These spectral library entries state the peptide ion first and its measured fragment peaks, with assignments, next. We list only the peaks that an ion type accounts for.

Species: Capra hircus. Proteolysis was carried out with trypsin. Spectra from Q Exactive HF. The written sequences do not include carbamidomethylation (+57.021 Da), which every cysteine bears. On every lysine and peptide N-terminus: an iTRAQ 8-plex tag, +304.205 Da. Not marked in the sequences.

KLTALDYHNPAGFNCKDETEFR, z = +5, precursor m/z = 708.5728
110.071	999	imm(H)
136.076	203	imm(Y)
175.119	94	y1
252.109	85	int. HN
301.129	69	int. YH
305.210	86	intact tag
322.188	112	y2
369.256	160	b1²⁺
425.797	75	b2²⁺
467.322	61	b3-H2O²⁺
476.323	78	b3²⁺
511.840	152	b4²⁺
552.274	49	y4
555.657	78	b9³⁺
555.988	99	b9³⁺ M+1
568.385	80	b5²⁺
625.895	982	b6²⁺
681.317	89	y5
796.350	67	y6
853.913	75	y11²⁺
854.408	101	y11²⁺ M+1
937.953	192	y13²⁺
ID confidence: 99%

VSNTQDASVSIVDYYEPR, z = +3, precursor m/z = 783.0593
101.071	138	imm(Q)
136.076	398	imm(Y)
175.119	293	y1
255.145	397	y2-NH3
272.172	999	y2
404.277	881	b1
491.309	142	b2
564.278	126	y4
605.352	375	b3
688.387	115	b4-H2O
706.403	235	b4
727.341	591	y5
834.458	135	b5
842.365	366	y6
941.436	389	y7
949.488	314	b6
1020.528	209	b7
1054.521	142	y8
1089.539	294	b8-H2O
1107.556	136	b8
1141.564	329	y9
1275.651	130	b10-H2O
ID confidence: 99%